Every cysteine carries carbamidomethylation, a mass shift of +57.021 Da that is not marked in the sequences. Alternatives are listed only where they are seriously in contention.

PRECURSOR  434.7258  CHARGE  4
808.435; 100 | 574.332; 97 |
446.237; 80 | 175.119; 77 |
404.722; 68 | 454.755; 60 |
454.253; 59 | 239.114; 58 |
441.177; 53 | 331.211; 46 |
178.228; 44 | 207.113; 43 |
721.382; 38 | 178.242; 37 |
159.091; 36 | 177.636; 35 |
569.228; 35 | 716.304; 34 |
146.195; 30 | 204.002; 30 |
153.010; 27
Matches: {"THSDQFLVSFKDVGR": "99%"}
PTMs: none | Chemical formula: C77H118N22O24 | Calculated mass: 1734.8689 Da | Share of listed intensity explained: 71% | Backbone bonds with an ion: 10 of 14 | Protein: ATP synthase F(1) complex subunit gamma, mitochondrial (Atp5f1c, Q91VR2) | Measured neutral mass: 1734.874 Da
Ion assignments:
| m/z | ion |
|---|---|
| 175.119 | y1 |
| 331.211 | y3 |
| 446.237 | y4 |
| 574.332 | y5 |
| 808.435 | y7 |
| 404.722 | y7++ |
| 454.253 | y8++ |
| 239.114 | b2 |
| 441.177 | b4 |
| 569.228 | b5 |
| 716.304 | b6 |
| 454.755 | y8++ M+1 |

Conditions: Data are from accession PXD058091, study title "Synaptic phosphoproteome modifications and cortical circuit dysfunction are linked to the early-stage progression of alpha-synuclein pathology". The sample was prepared from Mus musculus. Sample details: strain: C57; material: sensorimotor cortex homogenate; treatment: monomeric alpha-synuclein (control); time: 3 months post-injection; extract: phosphopeptide enrichment (PolyMAC). Digestion of the proteins employed trypsin. Fragmentation was carried out by HCD, with Orbitrap Fusion Lumos as the instrument.